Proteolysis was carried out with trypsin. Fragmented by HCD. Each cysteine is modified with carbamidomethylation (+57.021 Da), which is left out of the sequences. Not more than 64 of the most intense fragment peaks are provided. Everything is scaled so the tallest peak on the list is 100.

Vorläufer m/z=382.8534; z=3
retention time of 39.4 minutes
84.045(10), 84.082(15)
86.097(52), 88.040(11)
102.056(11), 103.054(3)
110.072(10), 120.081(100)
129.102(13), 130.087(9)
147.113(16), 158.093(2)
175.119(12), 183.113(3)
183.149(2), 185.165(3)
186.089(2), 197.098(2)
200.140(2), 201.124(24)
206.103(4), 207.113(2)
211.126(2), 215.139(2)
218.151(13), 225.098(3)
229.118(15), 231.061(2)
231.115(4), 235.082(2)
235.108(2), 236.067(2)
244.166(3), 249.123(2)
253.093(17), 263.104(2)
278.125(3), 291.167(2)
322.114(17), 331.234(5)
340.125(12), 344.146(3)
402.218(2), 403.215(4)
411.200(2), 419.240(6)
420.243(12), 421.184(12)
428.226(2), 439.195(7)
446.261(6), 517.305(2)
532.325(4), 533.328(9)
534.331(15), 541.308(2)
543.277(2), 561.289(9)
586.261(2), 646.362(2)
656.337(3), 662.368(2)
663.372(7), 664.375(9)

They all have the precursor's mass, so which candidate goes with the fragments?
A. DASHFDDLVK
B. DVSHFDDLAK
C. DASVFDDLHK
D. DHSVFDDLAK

D; DHSVFDDLAK. Matched b and y ion counts: 1 for A, 7 for B, 1 for C and 9 for D.

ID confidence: 99%
Peak assignments:
* 120.08 = immonium F
* 86.10 = immonium L/I
* 201.12 = y2-NH3
* 322.11 = b3-H2O
* 253.09 = b2
* 147.11 = y1
* 84.08 = immonium K-NH3
* 229.12 = internal-DL
* 129.10 = y1-H2O
* 218.15 = y2
* 340.13 = b3
* 421.18 = b4-H2O
* 88.04 = a1
* 110.07 = immonium H
* 561.29 = y5
* 130.09 = y1-NH3
* 439.20 = b4
* 446.26 = y4
* 331.23 = y3
* 225.10 = a2
* 344.15 = internal-DDL
* 263.10 = internal-FD
* 200.14 = y2-H2O
* 231.06 = internal-DD
* 411.20 = a4
* 235.11 = internal-FD-CO
* 586.26 = b5
* 543.28 = y5-H2O
* 235.08 = b2-H2O